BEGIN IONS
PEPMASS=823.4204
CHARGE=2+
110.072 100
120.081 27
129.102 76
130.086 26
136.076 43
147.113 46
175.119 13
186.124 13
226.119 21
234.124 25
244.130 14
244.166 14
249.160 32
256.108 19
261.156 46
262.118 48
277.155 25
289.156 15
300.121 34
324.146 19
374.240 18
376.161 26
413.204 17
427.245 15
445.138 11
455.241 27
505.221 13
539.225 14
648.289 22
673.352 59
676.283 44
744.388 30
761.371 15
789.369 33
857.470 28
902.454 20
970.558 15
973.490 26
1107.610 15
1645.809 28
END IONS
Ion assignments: 147.113 [y1], 261.156 [y2], 374.240 [y3], 673.352 [y6], 744.388 [y7], 857.470 [y8], 970.558 [y9], 1107.610 [y10], 262.118 [b2], 376.161 [b3], 539.225 [b4], 676.283 [b5], 789.369 [b6], 902.454 [b7], 973.490 [b8], 129.102 [y1-18], 130.086 [y1-17], 244.130 [y2-17], 234.124 [a2], 648.289 [a5], 761.371 [a6], 300.121 [internal PSD], 413.204 [internal PSDL], 110.072 [imm. H], 120.081 [imm. F], 136.076 [imm. Y]
Hits: {"NFNYHILAPSDLNK": "secure"}
Explained intensity: 77% | Backbone bonds with an ion: 10 of 13 | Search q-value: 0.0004 | Measured neutral mass: 1644.826 Da

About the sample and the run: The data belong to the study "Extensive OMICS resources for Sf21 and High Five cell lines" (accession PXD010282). Species in the dataset: Spodoptera frugiperda and Trichoplusia ni. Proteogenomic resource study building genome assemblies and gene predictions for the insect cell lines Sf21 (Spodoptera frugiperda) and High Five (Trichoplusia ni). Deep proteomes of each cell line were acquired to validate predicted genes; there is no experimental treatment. The protein sample was treated with trypsin for digestion. Multiply charged fragments may be listed at their singly charged m/z, since the data were charge-deconvoluted.